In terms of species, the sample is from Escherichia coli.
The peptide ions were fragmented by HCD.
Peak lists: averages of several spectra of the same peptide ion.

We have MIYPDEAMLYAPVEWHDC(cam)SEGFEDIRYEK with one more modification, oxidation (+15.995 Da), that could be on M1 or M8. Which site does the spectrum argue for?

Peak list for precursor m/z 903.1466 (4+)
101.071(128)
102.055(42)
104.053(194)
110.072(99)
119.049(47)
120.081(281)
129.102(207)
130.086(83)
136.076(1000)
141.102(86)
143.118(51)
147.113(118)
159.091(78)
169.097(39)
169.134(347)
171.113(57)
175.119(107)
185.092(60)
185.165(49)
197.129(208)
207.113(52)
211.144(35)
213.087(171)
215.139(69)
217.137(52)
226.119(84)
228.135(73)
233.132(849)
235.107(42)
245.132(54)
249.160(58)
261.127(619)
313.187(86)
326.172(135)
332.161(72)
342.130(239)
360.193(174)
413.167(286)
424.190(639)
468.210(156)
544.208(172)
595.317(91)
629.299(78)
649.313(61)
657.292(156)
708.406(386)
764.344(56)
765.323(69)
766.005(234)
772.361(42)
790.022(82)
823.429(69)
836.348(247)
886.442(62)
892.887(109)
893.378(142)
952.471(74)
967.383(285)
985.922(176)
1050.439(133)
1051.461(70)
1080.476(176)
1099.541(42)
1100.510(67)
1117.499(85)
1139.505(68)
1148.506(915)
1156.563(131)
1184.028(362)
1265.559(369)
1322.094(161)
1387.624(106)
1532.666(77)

Putting the modification on M1 matches b2 at 261.127, b3 at 424.190 and b7 at 836.348; putting it on M8 does not. The answer is M1, corresponding to M(ox)IYPDEAMLYAPVEWHDC(cam)SEGFEDIRYEK.

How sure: 99%
Fragment assignments: 136.076 is immonium Y | 1148.506 is y18(2+) | 233.132 is a2 | 424.190 is b3 | 261.127 is b2 | 708.406 is y5 | 1265.559 is y20(2+) | 1184.028 is y19(2+) | 413.167 is int PDEA | 967.383 is b8 | 120.081 is immonium F | 836.348 is b7 | 342.130 is int PDE | 766.005 is y18(3+) | 197.129 is b2-CH4SO | 129.102 is y1-H2O | 104.053 is immonium M | 985.922 is y15(2+) | 1080.476 is b9 | 360.193 is b3-CH4SO | 544.208 is int PDEAM | 213.087 is int PD | 1322.094 is y21(2+) | 657.292 is int PDEAML | 893.378 is y14(2+)+i | 326.172 is int PVE | 1050.439 is y16(2+) | 1156.563 is y9 | 147.113 is y1 | 892.887 is y14(2+) | 1387.624 is y22(2+) | 110.072 is immonium H | 595.317 is y4 | 141.102 is int AP-CO | 130.086 is y1-NH3 | 159.091 is immonium W | 1532.666 is y12 | 952.471 is y7 | 332.161 is int YAP | 823.429 is y6 | 765.323 is b6 | 649.313 is int PVEWH | 185.092 is int PD-CO | 764.344 is int PVEWHD | 245.132 is int ML | 207.113 is int YA-CO | 217.137 is int ML-CO | 235.107 is int YA | 102.055 is immonium E | 1099.541 is y8 | 772.361 is b7-CH4SO | 169.097 is int AP